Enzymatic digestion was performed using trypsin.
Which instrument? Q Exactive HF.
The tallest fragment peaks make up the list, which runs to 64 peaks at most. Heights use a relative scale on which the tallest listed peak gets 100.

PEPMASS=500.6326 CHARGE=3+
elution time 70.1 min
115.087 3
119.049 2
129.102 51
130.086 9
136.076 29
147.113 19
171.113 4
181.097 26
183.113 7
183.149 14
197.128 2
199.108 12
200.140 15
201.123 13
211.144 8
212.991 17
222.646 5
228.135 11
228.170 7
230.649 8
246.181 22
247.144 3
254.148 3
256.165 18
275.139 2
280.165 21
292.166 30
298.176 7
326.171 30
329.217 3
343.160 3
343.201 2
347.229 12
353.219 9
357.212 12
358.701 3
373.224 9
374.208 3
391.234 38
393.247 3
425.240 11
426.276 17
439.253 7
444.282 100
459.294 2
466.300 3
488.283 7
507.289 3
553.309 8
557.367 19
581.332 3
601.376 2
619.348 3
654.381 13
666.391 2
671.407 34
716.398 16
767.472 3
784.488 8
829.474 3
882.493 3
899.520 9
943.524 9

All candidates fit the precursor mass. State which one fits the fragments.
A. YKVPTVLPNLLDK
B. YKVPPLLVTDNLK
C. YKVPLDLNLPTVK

Candidate C: YKVPLDLNLPTVK. Count the b and y ions that match: 4 for A, 4 for B and 17 for C.

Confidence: 99%
Assigned peaks:
mz,ion
444.282,y4
129.102,y1-H2O
391.234,b3
671.407,y6
292.166,b2
326.171,int. PLD
136.076,Imm-Y
181.097,int. PT-H2O
246.181,y2
280.165,int. PTV-H2O
557.367,y5
147.113,y1
426.276,y4-H2O
716.398,b6
200.140,int. LN-CO
183.149,int. PL-CO
654.381,y6-NH3
201.123,int. TV
347.229,y3
199.108,int. PT
228.135,int. LN
425.240,int. VPLD
899.520,y8
373.224,b3-H2O
130.086,y1-NH3
943.524,b8
784.488,y7
211.144,int. PL
488.283,b4
439.253,int. PLDL
298.176,int. PTV
228.170,y2-H2O
183.113,int. TV-H2O
222.646,y4++
171.113,int. PT-CO
329.217,y3-H2O
829.474,b7
343.160,int. DLN
882.493,y8-NH3
619.348,b11-NH3++
358.701,b6++
374.208,b3-NH3
767.472,y7-NH3
275.139,b2-NH3
197.128,int. VP
601.376,b5